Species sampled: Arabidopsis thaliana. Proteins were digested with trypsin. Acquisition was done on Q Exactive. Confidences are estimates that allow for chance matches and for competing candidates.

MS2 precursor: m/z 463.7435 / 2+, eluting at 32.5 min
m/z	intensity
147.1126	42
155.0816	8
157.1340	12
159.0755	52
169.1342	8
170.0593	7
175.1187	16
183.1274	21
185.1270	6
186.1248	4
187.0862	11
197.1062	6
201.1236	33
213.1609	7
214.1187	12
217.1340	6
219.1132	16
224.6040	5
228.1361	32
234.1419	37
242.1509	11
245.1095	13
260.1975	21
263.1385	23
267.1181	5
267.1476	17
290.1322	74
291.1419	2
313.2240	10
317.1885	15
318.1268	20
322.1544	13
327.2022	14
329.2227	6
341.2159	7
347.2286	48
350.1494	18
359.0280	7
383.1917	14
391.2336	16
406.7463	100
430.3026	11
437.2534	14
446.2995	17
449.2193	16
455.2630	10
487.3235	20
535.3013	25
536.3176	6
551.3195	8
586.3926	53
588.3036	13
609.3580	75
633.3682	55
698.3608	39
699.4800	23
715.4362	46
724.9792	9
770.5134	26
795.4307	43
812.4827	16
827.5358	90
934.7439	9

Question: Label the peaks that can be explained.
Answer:
147.1126 y1
234.1419 y2
290.1322 a2
318.1268 b2
329.2227 y3-H2O
347.2286 y3
446.2995 y4
449.2193 internal WYV
609.3580 y5
795.4307 y6

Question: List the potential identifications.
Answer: MWYVLSK
Match confidence: 99%
Probably mixed in: VGAIVNILK, charge 2, m/z 463.81; its peaks: b3 228.1361, y2 260.1975, b4 341.2159, y4 487.3235, y5 586.3926, y6 699.4800, y7 770.5134, y8 827.5358